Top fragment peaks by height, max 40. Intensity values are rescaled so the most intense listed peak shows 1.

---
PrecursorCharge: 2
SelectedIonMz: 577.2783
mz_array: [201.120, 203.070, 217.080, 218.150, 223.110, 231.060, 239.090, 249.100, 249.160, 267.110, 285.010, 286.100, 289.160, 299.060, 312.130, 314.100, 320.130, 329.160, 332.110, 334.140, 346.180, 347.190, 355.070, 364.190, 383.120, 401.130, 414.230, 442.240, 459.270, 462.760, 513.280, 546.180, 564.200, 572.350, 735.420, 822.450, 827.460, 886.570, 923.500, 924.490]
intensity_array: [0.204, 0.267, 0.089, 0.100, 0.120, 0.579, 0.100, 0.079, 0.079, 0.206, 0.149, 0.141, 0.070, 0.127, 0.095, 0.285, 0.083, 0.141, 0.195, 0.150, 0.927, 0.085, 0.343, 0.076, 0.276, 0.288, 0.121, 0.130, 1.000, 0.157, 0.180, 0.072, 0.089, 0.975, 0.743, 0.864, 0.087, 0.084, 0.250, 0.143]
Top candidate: DDTSYLLGNR
Estimated confidence: high, 99%
Other candidates: none in contention
Mods: none
Theoretical neutral mass: 1152.5411 Da
Mass error: +0.8 ppm
Matched intensity: 68%
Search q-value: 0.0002
Protein's organism: Rattus norvegicus
Neutral mass: 1152.542 Da
Termini: one end was not made by the enzyme
Order not shown by the fragments: N9-R10
Fragment ions:
289.160: y2
346.180: y3
459.270: y4
572.350: y5
735.420: y6
822.450: y7
923.500: y8
231.060: b2
332.110: b3
329.160: y3-NH3
442.240: y4-NH3
314.100: b3-H2O
401.130: b4-H2O
564.200: b5-H2O
203.070: a2
364.190: internal-SYL

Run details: The specimen is from Rattus norvegicus. Protein digestion was performed with trypsin. Data were collected on Q Exactive HF-X.